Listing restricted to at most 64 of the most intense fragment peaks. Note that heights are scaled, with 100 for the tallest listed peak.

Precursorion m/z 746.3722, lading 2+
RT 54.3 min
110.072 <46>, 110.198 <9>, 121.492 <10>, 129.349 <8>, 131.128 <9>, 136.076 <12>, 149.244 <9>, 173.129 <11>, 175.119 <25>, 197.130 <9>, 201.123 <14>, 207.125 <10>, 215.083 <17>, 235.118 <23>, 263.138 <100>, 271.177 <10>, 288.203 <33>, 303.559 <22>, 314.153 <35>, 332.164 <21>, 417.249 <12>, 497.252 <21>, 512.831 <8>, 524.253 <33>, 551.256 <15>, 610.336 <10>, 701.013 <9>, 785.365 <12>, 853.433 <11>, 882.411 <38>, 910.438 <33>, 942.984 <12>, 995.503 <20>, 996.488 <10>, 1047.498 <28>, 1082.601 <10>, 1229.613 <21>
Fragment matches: 263.138 = y2+ +PF; 497.252 = y4+ +PH; 610.336 = y5+ +I; 853.433 = y8+ +GAD; 910.438 = y9+ +G; 1047.498 = y10+ +H; 524.253 = y10++; 332.164 = b3+ +MTV; 882.411 = b9+; 995.503 = b10+ +I; 1229.613 = b12+ +PH; 215.083 = b2-H2O+; 314.153 = b3-H2O+; 173.129 = TV-CO internal; 201.123 = TV internal; 207.125 = PH-CO internal; 235.118 = PH internal; 110.072 = H immonium
Sequence: MTVIHGGADIPHPF - 0.99
Modifications: none
Formula: C68H102N18O18S
Precursor error: -2.8 ppm
Bonds covered: 7 of 13
Protein's organism: Bos taurus
Observed mass: 1490.730 Da
Peptide ends: one end was not made by the enzyme
Order taken from the database: M1-V3, G7-D9, P11-H12, P13-F14

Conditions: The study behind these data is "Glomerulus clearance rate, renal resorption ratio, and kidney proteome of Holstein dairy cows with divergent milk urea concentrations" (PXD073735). The sample analysed here came from Bos taurus. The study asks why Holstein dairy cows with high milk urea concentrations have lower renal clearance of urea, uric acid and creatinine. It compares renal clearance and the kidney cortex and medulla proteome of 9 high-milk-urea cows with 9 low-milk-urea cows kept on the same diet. Conditions of this sample: strain: German Holstein; material: kidney cortex and medulla; medium: total mixed ration, 15% crude protein. Digestion protease: trypsin. Acquisition was done on Q Exactive HF.